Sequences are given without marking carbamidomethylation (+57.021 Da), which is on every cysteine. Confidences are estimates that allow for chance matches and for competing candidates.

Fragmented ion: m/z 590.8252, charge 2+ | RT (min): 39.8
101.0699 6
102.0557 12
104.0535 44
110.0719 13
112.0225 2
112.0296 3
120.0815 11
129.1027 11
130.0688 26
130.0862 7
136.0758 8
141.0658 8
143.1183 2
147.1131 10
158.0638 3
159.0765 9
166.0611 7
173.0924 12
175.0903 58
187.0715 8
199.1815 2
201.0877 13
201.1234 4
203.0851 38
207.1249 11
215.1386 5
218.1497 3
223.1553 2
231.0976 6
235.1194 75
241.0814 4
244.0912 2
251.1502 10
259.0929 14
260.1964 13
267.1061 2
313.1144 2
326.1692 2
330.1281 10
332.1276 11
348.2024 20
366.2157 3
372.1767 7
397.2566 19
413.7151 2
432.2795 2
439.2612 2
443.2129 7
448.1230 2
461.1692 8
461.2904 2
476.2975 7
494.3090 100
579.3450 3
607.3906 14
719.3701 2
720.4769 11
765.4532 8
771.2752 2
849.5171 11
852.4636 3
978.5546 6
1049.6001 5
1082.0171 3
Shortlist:
1) MAEEIIPHLK - firm, 99%
Modified residues: none
Molecular formula: C53H89N13O15S
Precursor error: +3.1 ppm
Matched intensity: 80%
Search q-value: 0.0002
Protein: Betaine reductase complex component B subunitgamma (TPE_0062, S5ZRD6)
Protein positions: 326-335
Measured neutral mass: 1179.636 Da
Stretches of unproven order: none
Peak annotations: y4 494.3090, internal-PH 235.1194, a2 175.0903, imm M 104.0535, b2 203.0851, internal-IPH 348.2024, y3 397.2566, y5 607.3906, internal-EE 259.0929, imm H 110.0719, internal-AE 201.0877, y2 260.1964, imm E 102.0557, internal-AE-CO 173.0924, b3 332.1276, y1-H2O 129.1027, y6 720.4769, y7 849.5171, internal-PH-CO 207.1249, y1 147.1131, internal-HL 251.1502, internal-AEE 330.1281, b4 461.1692, internal-EEI 372.1767, y4-H2O 476.2975, y1-NH3 130.0862, internal-AEEI 443.2129, y8 978.5546, internal-EE-CO 231.0976, y9 1049.6001, internal-EE-H2O 241.0814, internal-HL-CO 223.1553, internal-IIPH 461.2904

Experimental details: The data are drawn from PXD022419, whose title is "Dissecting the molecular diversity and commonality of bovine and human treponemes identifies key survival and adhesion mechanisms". Conditions of this sample: organism: Treponema pedis; material: cell pellet. Digestion: trypsin. Spectrometer: Q Exactive.